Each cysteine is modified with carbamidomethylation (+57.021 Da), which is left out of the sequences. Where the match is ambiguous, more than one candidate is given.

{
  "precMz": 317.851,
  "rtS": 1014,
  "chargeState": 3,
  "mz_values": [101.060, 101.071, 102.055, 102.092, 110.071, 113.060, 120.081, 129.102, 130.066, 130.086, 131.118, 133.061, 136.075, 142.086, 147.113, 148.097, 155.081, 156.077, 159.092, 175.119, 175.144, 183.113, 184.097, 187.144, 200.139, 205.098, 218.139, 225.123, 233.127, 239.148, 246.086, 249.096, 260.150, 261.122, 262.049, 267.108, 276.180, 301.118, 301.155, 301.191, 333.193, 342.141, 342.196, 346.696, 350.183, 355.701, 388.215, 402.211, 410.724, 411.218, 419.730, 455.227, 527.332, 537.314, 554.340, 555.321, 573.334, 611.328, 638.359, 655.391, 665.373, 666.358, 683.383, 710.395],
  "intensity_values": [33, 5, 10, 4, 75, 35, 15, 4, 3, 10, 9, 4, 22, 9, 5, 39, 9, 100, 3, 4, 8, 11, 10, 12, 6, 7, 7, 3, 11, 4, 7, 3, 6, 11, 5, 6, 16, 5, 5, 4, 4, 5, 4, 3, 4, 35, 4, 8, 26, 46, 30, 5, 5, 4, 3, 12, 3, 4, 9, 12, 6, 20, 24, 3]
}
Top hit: IQVRLGEH, almost certain, 99%
Modified residues: none | Chemical formula: C41H70N14O12 | Theoretical neutral mass: 950.5298 Da | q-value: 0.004 | Observed mass: 950.531 Da | Residues whose order the peaks leave open: G6-E7
Ion assignments:
ion	m/z
Imm-Q	101.071
Imm-E	102.055
Imm-H	110.071
y1	156.077
b2-NH3	225.123
y2-H2O	267.108
y3	342.141
y6-H2O 2+	346.696
y6 2+	355.701
y7-H2O 2+	410.724
y7-NH3 2+	411.218
y7 2+	419.730
y4	455.227
y5	611.328
y6	710.395

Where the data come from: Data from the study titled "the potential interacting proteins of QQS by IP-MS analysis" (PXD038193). The sample was prepared from Arabidopsis thaliana. The proteins underwent trypsin digestion. Measured on LTQ (HCD).